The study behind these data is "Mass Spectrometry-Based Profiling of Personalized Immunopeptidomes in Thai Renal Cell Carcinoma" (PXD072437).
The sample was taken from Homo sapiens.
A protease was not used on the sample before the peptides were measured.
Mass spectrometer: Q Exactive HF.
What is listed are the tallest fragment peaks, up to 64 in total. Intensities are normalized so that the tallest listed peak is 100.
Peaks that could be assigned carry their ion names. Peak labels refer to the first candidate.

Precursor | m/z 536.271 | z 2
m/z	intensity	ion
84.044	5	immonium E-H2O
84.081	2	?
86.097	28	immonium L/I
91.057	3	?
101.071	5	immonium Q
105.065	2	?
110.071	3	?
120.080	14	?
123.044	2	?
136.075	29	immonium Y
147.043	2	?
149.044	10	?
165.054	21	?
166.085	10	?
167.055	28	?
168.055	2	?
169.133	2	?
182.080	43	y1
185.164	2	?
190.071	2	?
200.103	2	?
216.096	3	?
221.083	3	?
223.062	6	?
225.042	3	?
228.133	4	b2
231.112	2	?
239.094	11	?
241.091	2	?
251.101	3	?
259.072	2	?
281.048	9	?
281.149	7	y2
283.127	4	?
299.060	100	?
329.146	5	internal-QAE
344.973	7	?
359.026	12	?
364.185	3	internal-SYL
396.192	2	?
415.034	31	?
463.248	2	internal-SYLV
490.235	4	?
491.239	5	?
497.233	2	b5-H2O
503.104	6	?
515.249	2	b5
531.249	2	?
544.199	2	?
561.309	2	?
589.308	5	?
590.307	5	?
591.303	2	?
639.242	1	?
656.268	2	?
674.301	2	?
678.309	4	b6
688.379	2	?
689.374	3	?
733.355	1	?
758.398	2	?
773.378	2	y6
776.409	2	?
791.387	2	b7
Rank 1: VQAESYLVY
How sure: very high
Alternative assignments: none in contention
Chemical formula: C50H74N10O16; Monoisotopic mass: 1070.5284 Da; Matched intensity: 29%; Cleavages seen: 6 of 8; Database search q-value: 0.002; Neutral mass: 1070.527 Da; Residues whose order the peaks leave open: V1-Q2, E4-S5